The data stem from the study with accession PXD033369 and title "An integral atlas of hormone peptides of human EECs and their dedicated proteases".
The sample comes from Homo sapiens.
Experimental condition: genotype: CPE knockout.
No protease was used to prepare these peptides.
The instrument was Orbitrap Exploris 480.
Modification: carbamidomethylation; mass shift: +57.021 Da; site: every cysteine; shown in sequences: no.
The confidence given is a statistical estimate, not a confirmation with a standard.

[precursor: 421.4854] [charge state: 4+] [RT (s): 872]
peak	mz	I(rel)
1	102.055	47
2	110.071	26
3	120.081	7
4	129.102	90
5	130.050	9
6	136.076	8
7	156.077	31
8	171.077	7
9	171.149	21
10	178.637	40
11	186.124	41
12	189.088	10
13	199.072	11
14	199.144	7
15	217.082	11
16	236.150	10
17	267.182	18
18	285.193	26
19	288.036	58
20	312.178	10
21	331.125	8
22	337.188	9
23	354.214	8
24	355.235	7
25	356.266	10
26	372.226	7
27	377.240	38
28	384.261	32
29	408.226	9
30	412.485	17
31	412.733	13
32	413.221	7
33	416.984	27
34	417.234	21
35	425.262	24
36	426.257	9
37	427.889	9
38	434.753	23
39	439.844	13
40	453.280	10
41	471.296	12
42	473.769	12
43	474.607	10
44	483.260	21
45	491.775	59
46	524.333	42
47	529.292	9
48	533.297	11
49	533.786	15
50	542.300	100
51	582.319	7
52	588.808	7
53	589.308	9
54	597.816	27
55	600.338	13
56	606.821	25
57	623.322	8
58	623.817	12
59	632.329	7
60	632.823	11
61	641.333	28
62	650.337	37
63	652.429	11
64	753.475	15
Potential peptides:
1) GKVVSETNDTKVLRH (99%)
PTMs: none
Chemical formula: C71H123N23O24
Mass error: +0.8 ppm
Intensity explained: 68%
Bonds covered: 13 of 14
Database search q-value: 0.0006
Organism: Homo sapiens
Neutral mass: 1681.912 Da
Residues the ladder does not order: G1-K2
Fragment matches: y9(2+) = 542.300, y8(2+) = 491.775, E immonium = 102.055, y4 = 524.333, b2 = 186.124, y6(2+) = 377.240, y11(2+) = 650.337, b4 = 384.261, y1 = 156.077, y11-18(2+) = 641.333, precursor-18(4+) = 416.984, y10-18(2+) = 597.816, b3 = 285.193, H immonium = 110.071, y10(2+) = 606.821, y3 = 425.262, y7(2+) = 434.753, y8-17(2+) = 483.260, precursor-17(4+) = 417.234, internal VV-28 = 171.149, b3-18 = 267.182, y9-17(2+) = 533.786, y6 = 753.475, b6 = 600.338, b5 = 471.296, internal SE-18 = 199.072, internal SE = 217.082, y5 = 652.429, y9-18(2+) = 533.297, internal SE-28 = 189.088, a4 = 356.266, b5(2+) = 236.150, b5-18 = 453.280, y2 = 312.178, internal TND = 331.125, internal VV = 199.144